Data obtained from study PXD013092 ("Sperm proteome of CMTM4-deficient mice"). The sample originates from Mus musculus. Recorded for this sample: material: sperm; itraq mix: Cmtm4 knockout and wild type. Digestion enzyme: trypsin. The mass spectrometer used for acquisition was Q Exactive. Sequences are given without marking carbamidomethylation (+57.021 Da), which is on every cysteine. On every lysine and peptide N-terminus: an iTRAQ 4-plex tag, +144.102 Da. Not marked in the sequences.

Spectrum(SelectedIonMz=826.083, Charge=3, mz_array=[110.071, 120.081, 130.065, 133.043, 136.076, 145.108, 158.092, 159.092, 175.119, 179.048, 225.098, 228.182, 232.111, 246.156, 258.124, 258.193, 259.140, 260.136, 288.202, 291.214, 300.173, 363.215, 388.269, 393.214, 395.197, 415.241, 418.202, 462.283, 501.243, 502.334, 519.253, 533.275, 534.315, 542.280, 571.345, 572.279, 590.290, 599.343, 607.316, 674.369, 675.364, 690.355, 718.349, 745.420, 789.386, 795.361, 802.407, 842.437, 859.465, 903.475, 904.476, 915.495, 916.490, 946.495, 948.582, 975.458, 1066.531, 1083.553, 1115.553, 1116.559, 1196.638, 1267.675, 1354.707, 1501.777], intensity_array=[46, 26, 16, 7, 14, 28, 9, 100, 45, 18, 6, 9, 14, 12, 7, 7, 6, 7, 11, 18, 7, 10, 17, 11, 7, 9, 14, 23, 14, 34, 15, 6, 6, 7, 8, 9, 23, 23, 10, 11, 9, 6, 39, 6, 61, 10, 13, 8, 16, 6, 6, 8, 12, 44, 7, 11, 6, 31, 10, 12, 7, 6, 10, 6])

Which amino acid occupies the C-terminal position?
That is arginine (R).

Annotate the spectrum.
175.119 is y1 +R | 502.334 is y4 +LLT | 745.420 is y7 +AGD | 859.465 is y8 +N | 946.495 is y9 +S | 1083.553 is y10 +H | 542.280 is y10^2 | 1196.638 is y11 +I | 1267.675 is y12 +A | 1354.707 is y13 +S | 1501.777 is y14 +F | 260.136 is b1 +D | 418.202 is b3 +SA | 519.253 is b4 +T | 590.290 is b5 +A | 718.349 is b6 +Q | 789.386 is b7 +A | 975.458 is b8 +W | 158.092 is y1-NH3 | 259.140 is y2-NH3 | 842.437 is y8-NH3 | 1066.531 is y10-NH3 | 533.275 is y10-H2O^2 | 501.243 is b4-H2O | 572.279 is b5-H2O | 690.355 is a6 | 225.098 is internal HS | 258.124 is internal AW | 110.071 is imm(H) | 120.081 is imm(F) | 159.092 is imm(W) | 145.108 is tag ion

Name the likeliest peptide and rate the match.
DSATAQAWFSAIHSNAGDLLTR
Confidence: confident, 99%
Other contenders: n/a

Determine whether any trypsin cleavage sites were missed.
No missed sites.

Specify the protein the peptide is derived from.
Beta-1-syntrophin (Sntb1, Q99L88), residues 281 to 302.

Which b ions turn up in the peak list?
b1, b3, b4, b5, b6, b7 and b8.